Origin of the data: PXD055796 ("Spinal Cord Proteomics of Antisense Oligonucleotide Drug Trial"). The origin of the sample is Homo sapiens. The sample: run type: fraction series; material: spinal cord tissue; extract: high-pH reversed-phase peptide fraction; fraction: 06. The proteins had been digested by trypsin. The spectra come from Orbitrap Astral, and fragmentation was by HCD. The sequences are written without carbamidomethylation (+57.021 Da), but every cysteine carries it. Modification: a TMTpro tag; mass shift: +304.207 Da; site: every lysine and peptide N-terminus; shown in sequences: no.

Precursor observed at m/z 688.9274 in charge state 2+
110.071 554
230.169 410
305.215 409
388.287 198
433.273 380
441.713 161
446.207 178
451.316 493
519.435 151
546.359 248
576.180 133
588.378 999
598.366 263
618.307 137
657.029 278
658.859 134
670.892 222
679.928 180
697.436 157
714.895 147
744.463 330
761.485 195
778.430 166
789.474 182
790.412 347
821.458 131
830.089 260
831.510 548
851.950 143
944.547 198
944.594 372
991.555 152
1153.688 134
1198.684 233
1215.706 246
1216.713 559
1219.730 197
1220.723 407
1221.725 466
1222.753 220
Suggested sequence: QISGVHK
Conf.: 0.98
Formula: C49[13C]14H107N13[15N]4O16 | Precursor mass error: -2.2 ppm | Explained intensity: 43% | Bonds covered: 5 of 6 | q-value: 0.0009 | Organism: Homo sapiens | Neutral mass: 1375.840 Da | Residues whose order the peaks leave open: G4-V5
Peak assignments: 110.071 is imm(H), 305.215 is intact tag, 433.273 is b1, 451.316 is y1, 546.359 is b2, 588.378 is y2, 679.928 is parent-H2O 2+, 744.463 is y4, 761.485 is a5, 789.474 is b5, 831.510 is y5, 944.594 is y6